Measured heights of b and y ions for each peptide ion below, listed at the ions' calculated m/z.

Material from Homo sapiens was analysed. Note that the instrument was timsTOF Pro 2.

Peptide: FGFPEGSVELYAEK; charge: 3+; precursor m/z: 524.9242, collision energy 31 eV
426.229 ... 1.00 = y7^2
347.193 ... 0.77 = y3
276.155 ... 0.70 = y2
635.282 ... 0.65 = b6
623.340 ... 0.63 = y5
950.425 ... 0.60 = b9
722.314 ... 0.55 = b7
752.383 ... 0.55 = y6
1124.547 ... 0.34 = y10
995.504 ... 0.16 = y9
510.256 ... 0.12 = y4
851.451 ... 0.07 = y7

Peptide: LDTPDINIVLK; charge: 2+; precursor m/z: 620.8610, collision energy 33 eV
359.265 ... 1.00 = y3
1012.604 ... 0.99 = y9
655.330 ... 0.89 = b6
1127.631 ... 0.87 = y10
330.166 ... 0.73 = b3
814.503 ... 0.69 = y7
472.349 ... 0.64 = y4
911.556 ... 0.56 = y8
699.476 ... 0.44 = y6

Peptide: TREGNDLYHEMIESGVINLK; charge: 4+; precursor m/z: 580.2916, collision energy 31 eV
730.335 ... 1.00 = b12^2
393.691 ... 0.90 = b7^2
673.793 ... 0.80 = b11^2
730.446 ... 0.72 = y7
608.273 ... 0.60 = b10^2
866.883 ... 0.60 = b15^2
487.324 ... 0.52 = y4
643.414 ... 0.45 = y6
586.392 ... 0.45 = y5
387.199 ... 0.42 = b3
558.263 ... 0.39 = b5
1086.496 ... 0.38 = b9
949.437 ... 0.35 = b8
444.220 ... 0.34 = b4
794.857 ... 0.34 = b13^2
972.572 ... 0.33 = y9
786.374 ... 0.33 = b7
374.240 ... 0.28 = y3
673.290 ... 0.25 = b6
543.752 ... 0.09 = b9^2
859.488 ... 0.08 = y8
838.373 ... 0.05 = b14^2

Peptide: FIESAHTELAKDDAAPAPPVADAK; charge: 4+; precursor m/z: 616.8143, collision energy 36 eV
697.388 ... 1.00 = y7
600.335 ... 0.55 = y6
865.478 ... 0.34 = y9
349.198 ... 0.24 = y7^2
729.349 ... 0.24 = b13^2
671.836 ... 0.21 = b12^2
218.150 ... 0.20 = y2
768.425 ... 0.18 = y8
764.868 ... 0.18 = b14^2
343.169 ... 0.16 = b6^2
915.421 ... 0.16 = b8
433.243 ... 0.16 = y9^2
261.160 ... 0.16 = b2
390.202 ... 0.15 = b3
685.330 ... 0.14 = b6
333.177 ... 0.14 = y3
458.214 ... 0.14 = b8^2
800.386 ... 0.13 = b15^2
1099.542 ... 0.13 = b10
884.431 ... 0.12 = b17^2
404.214 ... 0.12 = y4
503.282 ... 0.12 = y5
300.671 ... 0.11 = y6^2
619.307 ... 0.11 = y13^2
775.415 ... 0.11 = y16^2
718.873 ... 0.11 = y15^2
786.378 ... 0.09 = b7
1007.552 ... 0.09 = y11
839.936 ... 0.09 = y17^2
561.793 ... 0.09 = y12^2
848.912 ... 0.08 = b16^2
504.280 ... 0.08 = y11^2
981.484 ... 0.08 = b19^2
1102.545 ... 0.08 = y22^2
936.515 ... 0.08 = y10
1028.505 ... 0.07 = b9
1227.637 ... 0.07 = b11
477.234 ... 0.07 = b4
1237.606 ... 0.05 = y13
548.271 ... 0.03 = b5

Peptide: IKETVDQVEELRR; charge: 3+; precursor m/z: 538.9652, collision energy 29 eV
622.833 ... 1.00 = y10^2
687.355 ... 0.81 = y11^2
572.309 ... 0.64 = y9^2
457.253 ... 0.58 = b8^2
465.262 ... 0.55 = y7^2
522.775 ... 0.52 = y8^2
751.402 ... 0.47 = y12^2
929.516 ... 0.40 = y7
242.186 ... 0.34 = b2
913.499 ... 0.32 = b8
371.229 ... 0.31 = b3
1171.584 ... 0.28 = b10
702.389 ... 0.26 = y5
814.430 ... 0.22 = b7

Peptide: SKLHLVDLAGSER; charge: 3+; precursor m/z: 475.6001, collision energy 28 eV
448.215 ... 1.00 = y4
579.361 ... 0.75 = b5
519.252 ... 0.67 = y5
632.336 ... 0.65 = y6
747.363 ... 0.56 = y7
466.277 ... 0.41 = b4
793.457 ... 0.34 = b7
906.541 ... 0.25 = b8

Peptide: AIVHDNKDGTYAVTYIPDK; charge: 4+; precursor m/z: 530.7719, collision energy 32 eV
359.193 ... 1.00 = y3
650.326 ... 0.34 = b6
421.256 ... 0.28 = b4
692.846 ... 0.25 = b13^2
536.283 ... 0.23 = b5
736.388 ... 0.22 = y6
671.830 ... 0.21 = y12^2
824.902 ... 0.20 = b15^2
607.794 ... 0.18 = b11^2
778.421 ... 0.18 = b7
368.697 ... 0.17 = y6^2
635.340 ... 0.15 = y5
643.312 ... 0.15 = b12^2
262.140 ... 0.15 = y2
614.316 ... 0.13 = y11^2
950.469 ... 0.13 = b9
284.197 ... 0.12 = b3
472.277 ... 0.11 = y4
1069.556 ... 0.09 = y9
835.456 ... 0.08 = y7
893.448 ... 0.07 = b8
1051.517 ... 0.05 = b10

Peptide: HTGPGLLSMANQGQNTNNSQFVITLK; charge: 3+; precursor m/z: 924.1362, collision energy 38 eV
474.329 ... 1.00 = y4
563.294 ... 0.95 = b6
689.870 ... 0.91 = y12^2
361.245 ... 0.82 = y3
918.426 ... 0.78 = b18^2
483.247 ... 0.78 = b10^2
894.450 ... 0.75 = b9
632.809 ... 0.71 = b13^2
846.439 ... 0.68 = y15^2
1149.040 ... 0.65 = b22^2
260.197 ... 0.63 = y2
938.979 ... 0.60 = y17^2
1312.648 ... 0.59 = b25^2
965.487 ... 0.59 = b10
296.135 ... 0.58 = b3
1205.582 ... 0.55 = b23^2
1256.106 ... 0.54 = b24^2
763.410 ... 0.51 = b8
782.410 ... 0.50 = y14^2
676.378 ... 0.49 = b7
804.383 ... 0.49 = b16^2
848.524 ... 0.47 = y7
935.556 ... 0.47 = y8
720.465 ... 0.46 = y6
573.397 ... 0.43 = y5
1079.530 ... 0.43 = b11
1099.506 ... 0.43 = b21^2
1264.610 ... 0.42 = b13
1163.642 ... 0.41 = y10
1317.171 ... 0.38 = y25^2
604.298 ... 0.37 = b12^2
1048.016 ... 0.31 = y19^2
450.210 ... 0.29 = b5
1049.599 ... 0.23 = y9
696.838 ... 0.19 = b14^2
1207.589 ... 0.05 = b12

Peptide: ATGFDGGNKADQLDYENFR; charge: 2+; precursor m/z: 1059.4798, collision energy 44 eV
1390.623 ... 1.00 = b14
728.336 ... 0.80 = y5
1034.454 ... 0.73 = b11
956.447 ... 0.66 = y7
843.363 ... 0.62 = y6
1199.533 ... 0.45 = y9

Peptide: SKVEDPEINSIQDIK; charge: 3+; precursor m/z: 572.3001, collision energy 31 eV
703.398 ... 1.00 = y6
559.272 ... 0.65 = b5
785.368 ... 0.54 = b7
503.282 ... 0.43 = y4
930.525 ... 0.36 = y8
817.441 ... 0.34 = y7
530.288 ... 0.33 = y9^2
328.666 ... 0.31 = b6^2
315.203 ... 0.27 = b3
1059.568 ... 0.26 = y9
578.814 ... 0.25 = y10^2
444.245 ... 0.24 = b4
409.224 ... 0.23 = y7^2
375.224 ... 0.22 = y3
1012.495 ... 0.22 = b9
616.366 ... 0.17 = y5
898.452 ... 0.16 = b8
656.325 ... 0.15 = b6
550.267 ... 0.15 = b10^2
1099.527 ... 0.13 = b10
260.197 ... 0.13 = y2
750.383 ... 0.10 = y13^2

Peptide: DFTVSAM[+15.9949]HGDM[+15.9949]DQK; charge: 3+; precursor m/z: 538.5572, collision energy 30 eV
532.710 ... 1.00 = y9^2
576.226 ... 0.96 = y10^2
537.234 ... 0.93 = y4
676.284 ... 0.89 = y12^2
768.323 ... 0.79 = b7
390.198 ... 0.57 = y3
709.282 ... 0.44 = y6
846.341 ... 0.33 = y7
1077.431 ... 0.33 = b10
652.261 ... 0.29 = y5
625.761 ... 0.21 = y11^2

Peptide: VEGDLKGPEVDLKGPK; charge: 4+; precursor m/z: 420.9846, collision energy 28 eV
271.687 ... 1.00 = y5^2
301.187 ... 0.93 = y3
542.366 ... 0.87 = y5
584.340 ... 0.75 = y11^2
726.906 ... 0.75 = y14^2
520.293 ... 0.69 = y10^2
640.882 ... 0.66 = y12^2
657.393 ... 0.61 = y6
378.734 ... 0.59 = y7^2
491.782 ... 0.53 = y9^2
642.346 ... 0.43 = b6
429.282 ... 0.42 = y4
756.461 ... 0.39 = y7
350.187 ... 0.30 = b7^2
401.167 ... 0.30 = b4
1039.578 ... 0.28 = y10
982.557 ... 0.27 = y9
885.504 ... 0.12 = y8

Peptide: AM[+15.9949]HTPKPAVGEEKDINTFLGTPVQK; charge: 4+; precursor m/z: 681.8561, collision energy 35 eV
629.362 ... 1.00 = y6
475.250 ... 0.84 = b9^2
666.862 ... 0.83 = y12^2
682.334 ... 0.79 = b6
949.492 ... 0.73 = b9
1077.038 ... 0.66 = b20^2
457.186 ... 0.63 = b4
867.928 ... 0.57 = b16^2
973.515 ... 0.53 = y18^2
889.514 ... 0.50 = y8
568.282 ... 0.49 = b11^2
990.562 ... 0.47 = y9
1217.689 ... 0.42 = y11
742.446 ... 0.42 = y7
918.451 ... 0.42 = b17^2
754.364 ... 0.40 = b14^2
374.240 ... 0.36 = y3
471.293 ... 0.33 = y4
859.952 ... 0.16 = y15^2

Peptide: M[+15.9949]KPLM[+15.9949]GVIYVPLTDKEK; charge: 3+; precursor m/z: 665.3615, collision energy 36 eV
830.462 ... 1.00 = y7
415.735 ... 0.51 = y7^2
451.746 ... 0.40 = b8^2
395.204 ... 0.32 = b7^2
620.325 ... 0.27 = y5
533.277 ... 0.27 = b9^2
603.342 ... 0.26 = y10^2
789.400 ... 0.25 = b7
902.484 ... 0.24 = b8
859.974 ... 0.24 = y15^2
687.880 ... 0.24 = b12^2
519.277 ... 0.22 = y4
404.250 ... 0.22 = y3
633.310 ... 0.20 = b5
754.905 ... 0.19 = y13^2
631.338 ... 0.19 = b11^2
276.138 ... 0.17 = b2
1092.594 ... 0.17 = y9
1065.547 ... 0.17 = b9
486.274 ... 0.16 = b4
929.530 ... 0.15 = y8
1164.616 ... 0.14 = b10
690.331 ... 0.14 = b6
733.409 ... 0.14 = y6
681.387 ... 0.13 = y12^2
1304.746 ... 0.12 = y11
1205.678 ... 0.12 = y10